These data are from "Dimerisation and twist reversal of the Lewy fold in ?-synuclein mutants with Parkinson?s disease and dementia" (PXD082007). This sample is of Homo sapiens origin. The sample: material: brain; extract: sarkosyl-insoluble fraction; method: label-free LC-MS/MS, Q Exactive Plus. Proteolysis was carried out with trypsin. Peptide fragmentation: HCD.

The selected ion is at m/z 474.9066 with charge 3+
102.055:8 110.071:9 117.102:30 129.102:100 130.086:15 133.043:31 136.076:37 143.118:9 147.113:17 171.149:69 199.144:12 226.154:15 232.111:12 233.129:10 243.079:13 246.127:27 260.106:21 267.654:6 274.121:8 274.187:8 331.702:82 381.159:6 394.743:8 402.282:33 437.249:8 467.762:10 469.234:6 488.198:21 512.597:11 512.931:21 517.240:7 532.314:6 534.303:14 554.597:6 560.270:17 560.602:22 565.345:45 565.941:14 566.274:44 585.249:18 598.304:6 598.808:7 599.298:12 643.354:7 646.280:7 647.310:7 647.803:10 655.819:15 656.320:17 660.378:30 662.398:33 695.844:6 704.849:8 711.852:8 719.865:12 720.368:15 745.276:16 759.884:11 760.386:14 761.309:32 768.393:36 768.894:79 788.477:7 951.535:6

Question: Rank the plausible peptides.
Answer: C[+57.0215]LKDEDPYVRK
P(correct): 99%

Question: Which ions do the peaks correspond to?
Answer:
- imm(E), 102.055
- y1-H2O, 129.102
- y1-NH3, 130.086
- a1, 133.043
- imm(Y), 136.076
- y1, 147.113
- a2, 246.127
- b2, 274.121
- y5(2+), 331.702
- b6(2+), 381.159
- y3, 402.282
- p-NH3(3+), 469.234
- internal-KDED, 488.198
- b4, 517.240
- y4, 565.345
- b5, 646.280
- y5, 662.398
- p(2+), 711.852
- b6, 761.309